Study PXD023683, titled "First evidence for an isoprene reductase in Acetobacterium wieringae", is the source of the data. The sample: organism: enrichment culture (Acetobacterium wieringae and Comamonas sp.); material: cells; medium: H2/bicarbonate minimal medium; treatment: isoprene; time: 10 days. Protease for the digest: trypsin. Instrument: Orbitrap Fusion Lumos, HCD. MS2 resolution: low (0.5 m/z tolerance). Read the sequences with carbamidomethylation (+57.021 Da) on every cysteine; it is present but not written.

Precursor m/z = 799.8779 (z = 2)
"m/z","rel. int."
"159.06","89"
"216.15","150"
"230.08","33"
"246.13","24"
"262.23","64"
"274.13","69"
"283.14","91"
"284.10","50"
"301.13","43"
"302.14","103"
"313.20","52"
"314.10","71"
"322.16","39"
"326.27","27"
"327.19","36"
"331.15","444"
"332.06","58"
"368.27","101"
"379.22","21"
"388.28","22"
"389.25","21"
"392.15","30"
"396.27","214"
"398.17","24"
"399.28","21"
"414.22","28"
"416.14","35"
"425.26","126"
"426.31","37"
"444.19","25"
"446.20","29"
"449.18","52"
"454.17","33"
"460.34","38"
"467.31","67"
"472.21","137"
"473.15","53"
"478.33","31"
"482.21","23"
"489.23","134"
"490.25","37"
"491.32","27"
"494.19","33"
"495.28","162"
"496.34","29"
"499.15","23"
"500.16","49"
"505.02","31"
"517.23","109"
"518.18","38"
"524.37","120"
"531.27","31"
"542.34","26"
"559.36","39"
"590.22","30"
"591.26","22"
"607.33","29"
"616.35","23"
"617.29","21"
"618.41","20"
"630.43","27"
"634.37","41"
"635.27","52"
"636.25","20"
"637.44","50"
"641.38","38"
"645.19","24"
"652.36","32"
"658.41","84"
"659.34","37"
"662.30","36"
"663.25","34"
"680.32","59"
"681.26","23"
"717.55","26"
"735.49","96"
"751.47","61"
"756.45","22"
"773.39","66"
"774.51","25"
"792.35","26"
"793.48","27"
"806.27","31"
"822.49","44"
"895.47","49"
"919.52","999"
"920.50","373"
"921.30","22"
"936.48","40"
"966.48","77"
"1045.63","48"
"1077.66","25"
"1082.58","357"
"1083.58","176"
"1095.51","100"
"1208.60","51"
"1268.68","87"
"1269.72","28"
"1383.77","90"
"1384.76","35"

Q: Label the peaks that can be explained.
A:
262.23 y2
425.26 y3
524.37 y4
637.44 y5
751.47 y6
822.49 y7
919.52 y8
1082.58 y9
1268.68 y10
1383.77 y11
216.15 b2
331.15 b3
517.23 b4
680.32 b5
313.20 b3-H2O
314.10 b3-NH3
499.15 b4-H2O
500.16 b4-NH3
662.30 b5-H2O
489.23 a4
652.36 a5
159.06 Imm-W
426.31 y3+i
518.18 b4+i
681.26 b5+i
920.50 y8+i
1083.58 y9+i
1269.72 y10+i
1384.76 y11+i

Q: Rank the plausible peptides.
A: {"TNDWYPANIVYDK": "99%"}

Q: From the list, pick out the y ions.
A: y2, y3, y4, y5, y6, y7, y8, y9, y10 and y11.

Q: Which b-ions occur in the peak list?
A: b2, b3, b4 and b5.